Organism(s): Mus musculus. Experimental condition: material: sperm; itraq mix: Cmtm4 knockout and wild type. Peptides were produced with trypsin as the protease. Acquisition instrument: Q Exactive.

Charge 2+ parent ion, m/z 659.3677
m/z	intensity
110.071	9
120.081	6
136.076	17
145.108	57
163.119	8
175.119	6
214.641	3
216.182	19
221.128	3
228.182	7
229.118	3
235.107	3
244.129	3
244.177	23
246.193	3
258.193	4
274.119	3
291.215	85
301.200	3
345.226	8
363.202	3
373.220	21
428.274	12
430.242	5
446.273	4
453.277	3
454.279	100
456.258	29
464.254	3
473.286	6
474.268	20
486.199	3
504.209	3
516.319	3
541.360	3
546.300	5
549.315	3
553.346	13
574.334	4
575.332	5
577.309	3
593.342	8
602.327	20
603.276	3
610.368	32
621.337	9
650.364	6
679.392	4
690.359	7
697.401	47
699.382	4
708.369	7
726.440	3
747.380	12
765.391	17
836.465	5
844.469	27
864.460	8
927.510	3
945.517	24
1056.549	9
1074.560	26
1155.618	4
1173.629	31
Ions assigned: 120.081 [imm(F)], 136.076 [imm(Y)], 145.108 [cleaved tag], 216.182 [a1], 235.107 [internal FS], 244.129 [internal SGV], 244.177 [b1], 291.215 [y1], 345.226 [a2], 373.220 [b2], 446.273 [a3], 454.279 [y2], 456.258 [b3-H2O], 464.254 [y7-H2O++], 474.268 [b3], 553.346 [y3], 593.342 [y4-NH3], 610.368 [y4], 621.337 [b4], 650.364 [p-H2O++], 679.392 [y5-H2O], 690.359 [b5-H2O], 697.401 [y5], 708.369 [b5], 747.380 [b6-H2O], 765.391 [b6], 836.465 [a7], 844.469 [y6], 864.460 [b7], 927.510 [y7-H2O], 945.517 [y7], 1056.549 [y8-H2O], 1074.560 [y8]
Best candidate: [iTRAQ4plex]-VETFSGVYK[iTRAQ4plex] (confidence 0.99)
Calculated monoisotopic mass: 1316.7220 Da
Protein match: Small ribosomal subunit protein eS7 (Rps7, P62082)
Location: 170-178
Measured neutral mass: 1316.721 Da
Residues the ladder does not order: none